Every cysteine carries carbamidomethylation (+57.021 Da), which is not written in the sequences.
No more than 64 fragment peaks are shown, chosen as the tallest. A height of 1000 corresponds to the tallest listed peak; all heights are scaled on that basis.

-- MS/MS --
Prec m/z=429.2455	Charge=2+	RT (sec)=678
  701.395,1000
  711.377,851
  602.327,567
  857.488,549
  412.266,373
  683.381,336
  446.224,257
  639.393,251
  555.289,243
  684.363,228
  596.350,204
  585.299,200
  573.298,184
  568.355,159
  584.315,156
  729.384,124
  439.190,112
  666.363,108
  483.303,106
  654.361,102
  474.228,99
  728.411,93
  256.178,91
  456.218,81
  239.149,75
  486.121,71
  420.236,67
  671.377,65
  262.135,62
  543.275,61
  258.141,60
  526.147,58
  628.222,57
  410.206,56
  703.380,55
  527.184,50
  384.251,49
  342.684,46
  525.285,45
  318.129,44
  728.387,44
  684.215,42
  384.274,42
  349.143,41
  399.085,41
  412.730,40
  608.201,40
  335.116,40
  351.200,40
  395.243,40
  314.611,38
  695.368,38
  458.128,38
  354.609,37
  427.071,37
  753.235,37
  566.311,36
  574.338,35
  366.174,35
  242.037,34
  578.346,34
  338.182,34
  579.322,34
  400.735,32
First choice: GVVRPSDK - firm
Modifications: none
Formula: C36H64N12O12
Theoretical neutral mass: 856.4767 Da
Error: -0.3 ppm
Bonds covered: 6 of 7
Stretches of unproven order: P5-S6
Annotation: 256.178 [internal VR], 342.684 [y6-NH3++], 351.200 [y6++], 384.274 [a4], 395.243 [b4-NH3], 400.735 [y7++], 412.266 [b4], 420.236 [precursor-H2O++], 446.224 [y4], 456.218 [internal RPSD], 568.355 [a6], 578.346 [b6-H2O], 579.322 [b6-NH3], 584.315 [y5-H2O], 585.299 [y5-NH3], 596.350 [b6], 602.327 [y5], 683.381 [y6-H2O], 684.363 [y6-NH3], 701.395 [y6], 711.377 [b7], 857.488 [precursor]

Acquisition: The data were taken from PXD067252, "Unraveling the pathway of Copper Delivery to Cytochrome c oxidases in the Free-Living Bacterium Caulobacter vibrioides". Species of origin: Caulobacter vibrioides NA1000. Conditions of this sample: strain: NA1000; material: whole cells. Peptides were produced with trypsin as the protease. These spectra were measured on timsTOF Pro.